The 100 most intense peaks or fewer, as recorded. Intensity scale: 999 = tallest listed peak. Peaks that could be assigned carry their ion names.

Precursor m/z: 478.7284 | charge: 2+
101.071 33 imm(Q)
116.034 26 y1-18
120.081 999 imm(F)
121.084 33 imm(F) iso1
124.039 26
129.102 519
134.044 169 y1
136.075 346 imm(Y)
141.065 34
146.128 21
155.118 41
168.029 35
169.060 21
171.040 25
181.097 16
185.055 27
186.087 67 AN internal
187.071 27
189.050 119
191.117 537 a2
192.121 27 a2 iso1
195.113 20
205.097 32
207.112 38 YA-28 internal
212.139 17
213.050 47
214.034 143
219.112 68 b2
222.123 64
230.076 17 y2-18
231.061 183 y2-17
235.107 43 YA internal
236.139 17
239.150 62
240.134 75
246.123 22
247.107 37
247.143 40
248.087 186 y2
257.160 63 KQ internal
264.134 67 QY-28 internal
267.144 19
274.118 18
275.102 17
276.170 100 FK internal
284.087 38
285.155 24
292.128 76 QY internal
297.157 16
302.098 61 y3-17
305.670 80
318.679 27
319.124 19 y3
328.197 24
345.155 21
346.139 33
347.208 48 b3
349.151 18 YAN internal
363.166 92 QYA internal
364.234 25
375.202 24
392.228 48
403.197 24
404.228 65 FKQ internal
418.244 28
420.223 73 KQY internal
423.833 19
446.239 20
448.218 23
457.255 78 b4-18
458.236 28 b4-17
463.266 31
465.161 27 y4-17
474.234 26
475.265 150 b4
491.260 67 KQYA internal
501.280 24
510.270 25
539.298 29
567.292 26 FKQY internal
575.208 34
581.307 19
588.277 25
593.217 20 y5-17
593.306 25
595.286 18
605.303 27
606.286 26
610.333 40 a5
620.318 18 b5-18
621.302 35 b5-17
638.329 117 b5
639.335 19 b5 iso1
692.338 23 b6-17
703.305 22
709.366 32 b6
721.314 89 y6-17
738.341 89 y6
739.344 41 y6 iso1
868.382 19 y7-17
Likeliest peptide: AFKQYAND
Confidence: firm
Modified residues: none; Calculated mass: 955.4399 Da; Mass error: +2.4 ppm; Matched intensity: 65%; Backbone bonds with an ion: 6 of 7; Protein match: Immunoglobulin G-binding protein G (spg, P06654); Species: Streptococcus sp.; Cleavage: one end was not made by the enzyme; Residues the ladder does not order: A1-F2

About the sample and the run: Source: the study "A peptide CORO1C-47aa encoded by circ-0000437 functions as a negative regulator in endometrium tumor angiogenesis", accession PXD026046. Taxonomy: Homo sapiens. Peptides were generated by digestion with trypsin. The peptide ions were fragmented by HCD; the mass spectrometer was LTQ Orbitrap Elite.